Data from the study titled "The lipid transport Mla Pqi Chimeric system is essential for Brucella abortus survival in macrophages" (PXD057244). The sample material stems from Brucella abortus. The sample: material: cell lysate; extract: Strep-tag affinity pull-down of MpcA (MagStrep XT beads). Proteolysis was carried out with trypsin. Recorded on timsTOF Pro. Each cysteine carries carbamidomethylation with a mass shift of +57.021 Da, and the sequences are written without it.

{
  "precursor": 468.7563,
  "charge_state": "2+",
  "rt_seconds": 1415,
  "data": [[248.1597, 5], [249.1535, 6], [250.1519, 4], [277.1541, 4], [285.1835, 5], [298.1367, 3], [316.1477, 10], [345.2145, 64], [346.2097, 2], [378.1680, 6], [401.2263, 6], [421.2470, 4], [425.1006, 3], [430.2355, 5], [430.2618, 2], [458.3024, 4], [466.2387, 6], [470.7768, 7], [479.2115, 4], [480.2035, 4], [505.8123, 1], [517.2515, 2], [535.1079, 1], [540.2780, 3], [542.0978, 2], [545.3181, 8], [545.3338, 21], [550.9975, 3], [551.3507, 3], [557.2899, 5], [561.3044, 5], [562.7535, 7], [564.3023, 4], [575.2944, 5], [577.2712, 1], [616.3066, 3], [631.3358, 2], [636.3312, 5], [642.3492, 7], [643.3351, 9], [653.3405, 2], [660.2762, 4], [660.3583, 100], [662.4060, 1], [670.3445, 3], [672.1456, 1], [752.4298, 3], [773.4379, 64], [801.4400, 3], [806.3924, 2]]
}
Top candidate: YLDSLPTK
Assignment confidence: 99%
Alternative assignments: none found
Mods: none | Calculated mass: 935.4964 Da | Error: +1.8 ppm | Share of listed intensity explained: 67% | Backbone bonds with an ion: 6 of 7 | Protein: Fumarate hydratase class I (fumB, Q57DG1) | Protein's organism: Brucella abortus | Order not shown by the fragments: T7-K8
Assigned peaks:
y(6) 660.3583
y(7) 773.4379
y(3) 345.2145
y(5) 545.3338
internal LDS 316.1477
y(6)-NH3 643.3351
y(6)-H2O 642.3492
y(2) 248.1597
b(4) 479.2115
b(2) 277.1541
y(4) 458.3024